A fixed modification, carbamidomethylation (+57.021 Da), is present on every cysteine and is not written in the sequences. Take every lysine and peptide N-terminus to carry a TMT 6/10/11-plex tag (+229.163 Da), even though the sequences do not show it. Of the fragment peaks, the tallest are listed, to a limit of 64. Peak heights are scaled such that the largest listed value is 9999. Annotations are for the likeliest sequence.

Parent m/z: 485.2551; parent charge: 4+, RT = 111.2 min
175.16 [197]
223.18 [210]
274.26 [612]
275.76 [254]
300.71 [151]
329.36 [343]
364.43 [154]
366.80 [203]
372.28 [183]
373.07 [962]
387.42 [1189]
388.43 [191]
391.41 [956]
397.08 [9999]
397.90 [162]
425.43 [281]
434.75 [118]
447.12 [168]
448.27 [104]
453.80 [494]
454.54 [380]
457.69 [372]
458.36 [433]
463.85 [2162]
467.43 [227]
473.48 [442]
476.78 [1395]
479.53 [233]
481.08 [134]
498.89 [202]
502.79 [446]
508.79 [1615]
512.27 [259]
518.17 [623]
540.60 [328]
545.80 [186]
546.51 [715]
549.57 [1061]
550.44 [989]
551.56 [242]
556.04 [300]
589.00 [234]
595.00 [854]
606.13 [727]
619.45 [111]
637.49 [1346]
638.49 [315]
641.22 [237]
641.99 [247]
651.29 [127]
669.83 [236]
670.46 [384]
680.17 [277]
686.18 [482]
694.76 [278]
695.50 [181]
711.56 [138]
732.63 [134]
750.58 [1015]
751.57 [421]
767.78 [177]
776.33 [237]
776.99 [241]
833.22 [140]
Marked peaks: y2+ +VR (274.26), y3+ +I (387.42), y4+ +Y (550.44), y4++ (275.76), y5+ +S (637.49), y6+ +L (750.58), y9++ +PPD(+37.95) (549.57), y10++ +L (606.13), b10++ (595.00), b10+++ (397.08), a3+ (458.36), y3+ isotope (388.43), y4+ isotope (551.56), y5+ isotope (638.49), y6+ isotope (751.57)
Best match: AANNGALPPDLSYIVR plus a calcium ion in place of two protons (+37.947 Da), site not determined
Confidence: strong, 90%
Protein: Cytochrome c1, heme protein, mitochondrial (Cyc1, Q9D0M3); Precursor neutral mass: 1936.991 Da

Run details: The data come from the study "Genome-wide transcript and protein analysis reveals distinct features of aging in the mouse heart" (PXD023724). Material from Mus musculus was analysed. Sample details: strain: Diversity Outbred; material: heart; mixed in run: 10 mice of ages 6, 12 and 18 months, both sexes. Proteolysis: trypsin. The mass spectrometer used was Orbitrap Fusion, with CID as the fragmentation method. Low-resolution MS/MS; allow 0.5 m/z on fragment masses.